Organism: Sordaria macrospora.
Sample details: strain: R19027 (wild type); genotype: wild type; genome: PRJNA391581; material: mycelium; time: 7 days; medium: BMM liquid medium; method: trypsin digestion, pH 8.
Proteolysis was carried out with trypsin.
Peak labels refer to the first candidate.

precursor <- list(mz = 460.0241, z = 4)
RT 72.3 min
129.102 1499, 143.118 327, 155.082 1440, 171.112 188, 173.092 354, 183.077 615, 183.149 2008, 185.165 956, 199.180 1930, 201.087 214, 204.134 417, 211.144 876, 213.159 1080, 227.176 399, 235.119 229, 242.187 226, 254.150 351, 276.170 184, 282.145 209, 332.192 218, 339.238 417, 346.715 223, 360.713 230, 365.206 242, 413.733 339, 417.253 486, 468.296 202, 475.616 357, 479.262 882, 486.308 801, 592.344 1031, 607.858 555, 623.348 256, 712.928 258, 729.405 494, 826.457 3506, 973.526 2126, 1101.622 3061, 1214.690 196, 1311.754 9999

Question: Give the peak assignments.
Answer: 204.13: y2, 332.19: y3, 479.26: y4, 592.34: y5, 729.41: y6, 365.21: y6(2+), 826.46: y7, 413.73: y7(2+), 973.53: y8, 1101.62: y9, 607.86: y10(2+), 1311.75: y11, 712.93: y12(2+), 475.62: y12(3+), 201.09: b2, 129.10: y1-18, 183.08: b2-18, 282.15: b3-18, 173.09: a2, 143.12: int AV-28, 171.11: int AV, 183.15: int LP-28, 185.17: int VL-28, 199.18: int LL-28, 211.14: int LP, 213.16: int VL, 227.18: int LL, 235.12: int PH, 242.19: int IK, 276.17: int KF, 339.24: int PIK, 486.31: int PIKF

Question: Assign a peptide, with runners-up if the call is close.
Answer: {"EAVLLPIKFPHLFQGK": "99%"}

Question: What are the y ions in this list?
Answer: y2, y3, y4, y5, y6, y7, y8, y9, y10, y11 and y12.